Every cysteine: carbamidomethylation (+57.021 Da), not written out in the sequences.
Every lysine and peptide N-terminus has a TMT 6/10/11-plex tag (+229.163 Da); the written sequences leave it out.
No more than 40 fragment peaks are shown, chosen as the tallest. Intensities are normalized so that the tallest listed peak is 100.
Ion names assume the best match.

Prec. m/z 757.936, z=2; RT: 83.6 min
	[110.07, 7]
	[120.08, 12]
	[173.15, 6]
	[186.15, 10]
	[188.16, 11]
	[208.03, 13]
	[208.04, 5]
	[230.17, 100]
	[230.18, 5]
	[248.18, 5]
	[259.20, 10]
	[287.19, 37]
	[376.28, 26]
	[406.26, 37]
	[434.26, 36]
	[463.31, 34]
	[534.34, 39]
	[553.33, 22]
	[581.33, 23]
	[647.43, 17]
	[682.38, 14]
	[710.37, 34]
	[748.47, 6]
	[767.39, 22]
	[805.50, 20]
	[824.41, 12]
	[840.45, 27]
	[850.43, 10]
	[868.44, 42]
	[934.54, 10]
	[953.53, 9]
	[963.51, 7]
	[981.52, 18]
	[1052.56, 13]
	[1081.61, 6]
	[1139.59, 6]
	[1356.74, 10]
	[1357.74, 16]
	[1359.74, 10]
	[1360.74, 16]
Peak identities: 376.28 [y1 +K], 463.31 [y2 +S], 534.34 [y3 +A], 647.43 [y4 +I], 748.47 [y5 +T], 805.50 [y6 +G], 934.54 [y7 +E], 1081.61 [y8 +F], 287.19 [b1 +G], 434.26 [b2 +F], 581.33 [b3 +F], 710.37 [b4 +E], 767.39 [b5 +G], 868.44 [b6 +T], 981.52 [b7 +I], 1052.56 [b8 +A], 1139.59 [b9 +S], 850.43 [b6-18], 963.51 [b7-18], 259.20 [a1], 406.26 [a2], 553.33 [a3], 682.38 [a4], 840.45 [a6], 953.53 [a7], 120.08 [immonium F], 230.17 [tag ion]
First choice: GFFEGTIASK [0.99]
Elemental formula: C65[13C]8H113N13[15N]2O19
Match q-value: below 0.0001
From protein: Coatomer subunit alpha (COPA, P53621)

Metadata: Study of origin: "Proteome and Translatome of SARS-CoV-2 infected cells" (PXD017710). The sample comes from Homo sapiens. Sample details: run type: fraction series; material: cells; fraction: 6. Proteins were proteolysed with trypsin. Fragment spectra were generated by HCD and measured on Q Exactive HF.